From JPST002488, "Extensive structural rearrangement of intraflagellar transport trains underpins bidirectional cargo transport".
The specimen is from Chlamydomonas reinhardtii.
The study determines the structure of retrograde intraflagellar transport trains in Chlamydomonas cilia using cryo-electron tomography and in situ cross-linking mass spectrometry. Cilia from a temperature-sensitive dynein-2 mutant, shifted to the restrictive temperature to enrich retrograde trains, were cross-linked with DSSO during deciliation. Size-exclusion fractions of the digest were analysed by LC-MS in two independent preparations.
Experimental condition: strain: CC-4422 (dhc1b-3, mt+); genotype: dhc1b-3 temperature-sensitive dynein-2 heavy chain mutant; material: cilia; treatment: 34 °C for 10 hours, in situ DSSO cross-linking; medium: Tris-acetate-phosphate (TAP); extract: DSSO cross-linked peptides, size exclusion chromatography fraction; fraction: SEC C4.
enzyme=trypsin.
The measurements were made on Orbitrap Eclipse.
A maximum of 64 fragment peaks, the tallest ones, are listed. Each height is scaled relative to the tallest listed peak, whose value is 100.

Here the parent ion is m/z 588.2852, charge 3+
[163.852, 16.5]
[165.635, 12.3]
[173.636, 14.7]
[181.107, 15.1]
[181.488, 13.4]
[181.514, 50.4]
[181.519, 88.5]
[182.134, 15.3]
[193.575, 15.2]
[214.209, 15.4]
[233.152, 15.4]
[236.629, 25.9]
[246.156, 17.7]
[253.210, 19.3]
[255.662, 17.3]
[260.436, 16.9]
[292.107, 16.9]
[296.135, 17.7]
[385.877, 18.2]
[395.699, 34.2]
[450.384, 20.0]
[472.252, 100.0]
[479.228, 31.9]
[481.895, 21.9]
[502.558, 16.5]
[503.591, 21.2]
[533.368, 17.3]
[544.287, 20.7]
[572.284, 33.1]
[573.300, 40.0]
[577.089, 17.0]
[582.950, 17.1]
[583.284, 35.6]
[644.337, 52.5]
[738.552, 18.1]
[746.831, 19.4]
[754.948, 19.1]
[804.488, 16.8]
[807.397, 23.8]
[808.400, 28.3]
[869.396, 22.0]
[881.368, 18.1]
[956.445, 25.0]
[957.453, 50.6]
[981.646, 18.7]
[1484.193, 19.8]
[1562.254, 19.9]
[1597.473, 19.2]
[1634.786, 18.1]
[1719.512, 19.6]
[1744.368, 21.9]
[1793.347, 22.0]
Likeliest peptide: YTGHIPASEYATPEAR (confidence 90%)
Modified residues: none
Formula: C78H115N21O26
Precursor mass error: +0.9 ppm
Share of listed intensity explained: 27%
Protein: Flagellar associated protein (CHLRE_03g199500v5, A0A2K3DZI2)
Species: Chlamydomonas reinhardtii
Stretches of unproven order: Y1-I5, P6-E9, P13-E14, A15-R16
What each peak is: 236.629 y4^2, 246.156 y2, 296.135 internal-TGH, 472.252 y4, 544.287 a5, 572.284 b5, 573.300 y5, 644.337 y6, 807.397 y7, 956.445 b9